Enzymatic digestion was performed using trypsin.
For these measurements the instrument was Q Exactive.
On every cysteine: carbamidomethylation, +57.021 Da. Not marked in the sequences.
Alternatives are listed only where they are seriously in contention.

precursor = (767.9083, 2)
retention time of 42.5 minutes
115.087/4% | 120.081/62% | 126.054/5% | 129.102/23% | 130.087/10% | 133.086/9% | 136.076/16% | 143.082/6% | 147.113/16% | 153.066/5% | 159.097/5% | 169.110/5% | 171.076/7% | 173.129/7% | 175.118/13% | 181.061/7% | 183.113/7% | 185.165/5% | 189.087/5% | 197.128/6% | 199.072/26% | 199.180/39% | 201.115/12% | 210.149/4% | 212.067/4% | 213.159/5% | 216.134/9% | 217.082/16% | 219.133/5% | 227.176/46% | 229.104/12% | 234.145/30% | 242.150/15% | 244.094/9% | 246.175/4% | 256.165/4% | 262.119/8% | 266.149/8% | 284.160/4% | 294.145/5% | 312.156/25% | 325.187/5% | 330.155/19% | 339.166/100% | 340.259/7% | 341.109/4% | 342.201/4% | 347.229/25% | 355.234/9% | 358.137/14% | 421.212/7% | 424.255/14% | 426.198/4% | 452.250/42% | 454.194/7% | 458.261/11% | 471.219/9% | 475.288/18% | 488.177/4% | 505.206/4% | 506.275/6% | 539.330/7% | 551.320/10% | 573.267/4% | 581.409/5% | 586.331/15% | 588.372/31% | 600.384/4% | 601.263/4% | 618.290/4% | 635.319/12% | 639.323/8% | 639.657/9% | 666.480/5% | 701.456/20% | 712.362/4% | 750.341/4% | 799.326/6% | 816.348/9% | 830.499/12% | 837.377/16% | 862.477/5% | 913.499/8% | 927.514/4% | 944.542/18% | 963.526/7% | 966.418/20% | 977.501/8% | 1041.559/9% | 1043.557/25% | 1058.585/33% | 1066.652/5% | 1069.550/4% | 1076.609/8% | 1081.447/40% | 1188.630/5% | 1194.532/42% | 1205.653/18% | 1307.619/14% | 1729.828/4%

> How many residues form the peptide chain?
Peptide length = 13 residues.

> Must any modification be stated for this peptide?
The answer is no.

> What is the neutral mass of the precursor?
1533.802 Da, calculated as (m/z − 1.00728) × 2.

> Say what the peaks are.
147.113	y1
234.145	y2
347.229	y3
475.288	y4
588.372	y5
701.456	y6
830.499	y7
944.542	y8
1058.585	y9
1205.653	y10
217.082	b2
129.102	y1-H2O
130.087	y1-NH3
216.134	y2-H2O
458.261	y4-NH3
927.514	y8-NH3
1041.559	y9-NH3
1188.630	y10-NH3
199.072	b2-H2O
312.156	b3-H2O
573.267	b5-H2O
816.348	b7-H2O
189.087	a2
355.234	int. ILQ
358.137	int. NNE
471.219	int. NNEI
505.206	int. FNNE
120.081	immonium F

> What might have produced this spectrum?
ESLFNNEILQISK
Probability correct: 0.99
Probable second peptide in the scan: LLILDESDEMLSR (2+), giving y1 175.118, b2 227.176, b3 340.259, y4 506.275, y5 635.319, y6 750.341, y7 837.377, y8 966.418, y9 1081.447, y10 1194.532, y11 1307.619